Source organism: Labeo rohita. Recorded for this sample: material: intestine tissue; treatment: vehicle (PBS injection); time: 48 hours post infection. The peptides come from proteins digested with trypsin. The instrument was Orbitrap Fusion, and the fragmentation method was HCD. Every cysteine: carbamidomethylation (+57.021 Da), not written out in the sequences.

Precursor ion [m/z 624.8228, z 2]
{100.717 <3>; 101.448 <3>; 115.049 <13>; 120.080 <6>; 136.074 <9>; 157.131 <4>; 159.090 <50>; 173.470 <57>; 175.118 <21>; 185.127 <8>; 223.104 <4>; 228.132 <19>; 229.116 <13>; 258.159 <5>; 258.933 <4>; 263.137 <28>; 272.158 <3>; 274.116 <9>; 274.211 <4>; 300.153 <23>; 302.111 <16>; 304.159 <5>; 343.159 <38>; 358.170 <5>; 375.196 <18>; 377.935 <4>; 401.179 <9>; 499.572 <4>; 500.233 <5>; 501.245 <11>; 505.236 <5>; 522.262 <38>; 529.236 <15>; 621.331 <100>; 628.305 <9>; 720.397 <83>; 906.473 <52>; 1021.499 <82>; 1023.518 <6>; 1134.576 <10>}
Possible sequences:
1) [+43.0058]-AIDWVVFAER: 0.90
Modified residues: carbamylation on the N-terminus
Monoisotopic mass: 1247.6299 Da
Precursor error: +0.9 ppm
Share of listed intensity explained: 77%
Bonds covered: 9 of 9
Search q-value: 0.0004
Protein: ATP synthase subunit mitochondrial-like protein (ROHU_020031, A0A498LBS5)
Measured neutral mass: 1247.631 Da
Marked peaks: 621.33: y5 | 720.40: y6 | 1021.50: y8 | 906.47: y7 | 159.09: Imm-W | 343.16: b3 | 522.26: y4 | 175.12: y1 | 228.13: b2 | 375.20: y3 | 302.11: internal-DW | 529.24: b4 | 115.05: b1 | 229.12: internal-ID | 1134.58: y9 | 401.18: internal-DWV | 274.12: internal-DW-CO | 628.31: b5 | 120.08: Imm-F | 304.16: y2 | 358.17: y3-NH3 | 505.24: y4-NH3